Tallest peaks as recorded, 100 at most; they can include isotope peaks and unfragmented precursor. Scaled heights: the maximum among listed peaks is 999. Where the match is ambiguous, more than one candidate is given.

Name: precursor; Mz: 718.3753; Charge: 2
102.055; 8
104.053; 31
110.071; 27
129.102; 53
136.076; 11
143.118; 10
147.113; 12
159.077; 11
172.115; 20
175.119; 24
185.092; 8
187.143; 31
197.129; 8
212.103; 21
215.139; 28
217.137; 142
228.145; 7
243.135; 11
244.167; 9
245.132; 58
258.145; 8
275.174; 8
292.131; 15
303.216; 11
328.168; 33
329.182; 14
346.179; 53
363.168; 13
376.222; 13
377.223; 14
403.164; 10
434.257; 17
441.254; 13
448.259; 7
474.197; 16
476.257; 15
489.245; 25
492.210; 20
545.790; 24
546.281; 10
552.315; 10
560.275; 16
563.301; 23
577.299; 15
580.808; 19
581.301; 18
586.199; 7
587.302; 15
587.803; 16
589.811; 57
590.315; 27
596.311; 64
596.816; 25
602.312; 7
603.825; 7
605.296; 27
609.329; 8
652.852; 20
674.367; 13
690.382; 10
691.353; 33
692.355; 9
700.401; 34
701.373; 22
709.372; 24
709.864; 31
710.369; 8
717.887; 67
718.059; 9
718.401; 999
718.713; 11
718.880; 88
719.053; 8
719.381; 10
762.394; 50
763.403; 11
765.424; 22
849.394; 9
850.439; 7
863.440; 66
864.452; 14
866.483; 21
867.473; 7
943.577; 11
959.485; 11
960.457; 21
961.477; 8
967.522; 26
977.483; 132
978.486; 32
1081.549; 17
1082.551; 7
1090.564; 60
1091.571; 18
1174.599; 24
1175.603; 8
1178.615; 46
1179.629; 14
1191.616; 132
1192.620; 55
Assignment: MITLNTAQEMRK
Probability: 99%
PTMs: none; Precursor mass error: +2.6 ppm; Matched intensity: 42%; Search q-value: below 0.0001; Source protein: N-acylglucosamine 2-epimerase (Amuc_1947, B2UNP4); Position in protein: 178-189; Protein's organism: Akkermansia muciniphila; Order not shown by the fragments: none
Fragment annotation:
102.055 → immonium E
104.053 → immonium M
129.102 → y1-H2O
147.113 → y1
187.143 → internal IT-CO
197.129 → internal IT-H2O
215.139 → internal IT
217.137 → a2
245.132 → b2
303.216 → y2
328.168 → b3-H2O
329.182 → internal TLN
346.179 → b3
434.257 → y3
441.254 → b4-H2O
489.245 → y8++
545.790 → y9++
563.301 → y4
587.302 → y10-H2O++
587.803 → y10-NH3++
596.311 → y10++
596.816 → y10++ isotope
652.852 → y11++
691.353 → y5
692.355 → y5 isotope
709.372 → p-H2O++
709.864 → p-NH3++
710.369 → p-NH3++ isotope
762.394 → y6
763.403 → y6 isotope
863.440 → y7
959.485 → y8-H2O
960.457 → y8-NH3
977.483 → y8
978.486 → y8 isotope
1090.564 → y9
1091.571 → y9 isotope
1174.599 → y10-NH3
1175.603 → y10-NH3 isotope
1191.616 → y10
1192.620 → y10 isotope

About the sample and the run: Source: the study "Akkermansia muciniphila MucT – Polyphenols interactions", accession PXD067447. In terms of species, the sample is from Akkermansia muciniphila ATCC BAA-835. The sample: strain: MucT (ATCC BAA-835); material: cells; medium: basal medium; treatment: vehicle control; time: 21 h. The peptides result from digestion with trypsin. Instrument used: Orbitrap Exploris 480. Fragmentation used: HCD.